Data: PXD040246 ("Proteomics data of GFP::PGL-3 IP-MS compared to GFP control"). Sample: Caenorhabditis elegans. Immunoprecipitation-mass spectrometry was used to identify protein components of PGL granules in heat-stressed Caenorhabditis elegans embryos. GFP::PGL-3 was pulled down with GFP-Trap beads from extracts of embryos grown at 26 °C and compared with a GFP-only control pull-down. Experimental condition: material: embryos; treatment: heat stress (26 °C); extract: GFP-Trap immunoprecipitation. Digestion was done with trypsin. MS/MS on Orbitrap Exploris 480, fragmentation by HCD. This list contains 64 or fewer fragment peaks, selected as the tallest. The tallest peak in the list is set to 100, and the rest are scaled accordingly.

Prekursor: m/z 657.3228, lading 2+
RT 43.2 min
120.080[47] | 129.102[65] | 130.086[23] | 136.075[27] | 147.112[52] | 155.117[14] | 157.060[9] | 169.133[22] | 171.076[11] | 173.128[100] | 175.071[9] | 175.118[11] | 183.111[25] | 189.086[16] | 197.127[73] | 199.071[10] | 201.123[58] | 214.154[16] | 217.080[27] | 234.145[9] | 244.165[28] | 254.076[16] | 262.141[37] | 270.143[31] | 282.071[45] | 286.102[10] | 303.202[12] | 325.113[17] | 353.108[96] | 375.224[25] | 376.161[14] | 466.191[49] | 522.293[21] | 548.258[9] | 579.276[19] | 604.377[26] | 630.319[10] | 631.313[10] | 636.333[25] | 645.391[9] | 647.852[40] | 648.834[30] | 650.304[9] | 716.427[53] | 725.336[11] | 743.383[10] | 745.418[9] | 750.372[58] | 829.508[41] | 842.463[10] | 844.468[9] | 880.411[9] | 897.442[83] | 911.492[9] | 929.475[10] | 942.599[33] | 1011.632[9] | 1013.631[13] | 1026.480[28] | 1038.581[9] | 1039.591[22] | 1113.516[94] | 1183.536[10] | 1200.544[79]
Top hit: LSSEFNNFLDK
Confidence in the match: 99%
Calculated monoisotopic mass: 1312.6299 Da
Precursor error: +0.8 ppm
Intensity explained: 53%
Cleavages seen: 10 of 10
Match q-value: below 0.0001
Taxon: Caenorhabditis elegans
Measured neutral mass: 1312.631 Da
Residues the ladder does not order: none
Interpreted peaks:
* 173.128 = a2
* 1113.516 = y9
* 897.442 = y7
* 1200.544 = y10
* 129.102 = y1-18
* 201.123 = b2
* 750.372 = y6
* 147.112 = y1
* 120.080 = Imm-F
* 262.141 = y2
* 270.143 = b3-18
* 1026.480 = y8
* 217.080 = internal SE
* 375.224 = y3
* 183.111 = b2-18
* 636.333 = y5
* 130.086 = y1-17
* 522.293 = y4
* 189.086 = internal SE-28
* 376.161 = internal FNN
* 1183.536 = y10-17
* 199.071 = internal SE-18
* 175.071 = internal SS
* 880.411 = y7-17
* 157.060 = internal SS-18
* 548.258 = y9-18(2+)